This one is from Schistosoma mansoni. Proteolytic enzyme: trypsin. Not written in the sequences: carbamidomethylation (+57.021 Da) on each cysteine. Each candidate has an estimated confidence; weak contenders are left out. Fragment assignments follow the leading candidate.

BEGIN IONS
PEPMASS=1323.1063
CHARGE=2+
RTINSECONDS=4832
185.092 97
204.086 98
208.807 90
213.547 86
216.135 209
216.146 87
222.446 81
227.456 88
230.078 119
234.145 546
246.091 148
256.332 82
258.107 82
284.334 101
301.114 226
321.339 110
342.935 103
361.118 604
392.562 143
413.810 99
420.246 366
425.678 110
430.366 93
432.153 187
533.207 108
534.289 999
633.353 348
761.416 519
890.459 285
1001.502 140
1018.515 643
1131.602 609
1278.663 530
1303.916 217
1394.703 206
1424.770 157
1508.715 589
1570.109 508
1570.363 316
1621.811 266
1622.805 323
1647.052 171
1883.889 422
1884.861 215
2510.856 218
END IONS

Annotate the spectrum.
  216.135 y2-H2O
  230.078 int(ND)
  234.145 y2
  246.091 b2
  258.107 int(QE)
  301.114 int(NDA)
  361.118 b3
  420.246 y4
  432.153 b4
  533.207 b5
  534.289 y5
  633.353 y6
  761.416 y7
  890.459 y8
  1018.515 y9
  1131.602 y10
  1278.663 y11
  1508.715 y13
  1621.811 y14
  1622.805 y14 iso1
  1883.889 y16

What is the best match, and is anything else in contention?
1) MNDATTQDFLDDFLQEQVNSVSK 0.99

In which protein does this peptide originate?
Ferritin (A0A3Q0KGV9), residues 152 to 174; number of other genes with the same peptide: 1.

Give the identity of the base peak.
m/z 534.289 is identified as y5, representing the last 5 residues (NSVSK), charge 1+.

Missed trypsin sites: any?
Missed sites: 0.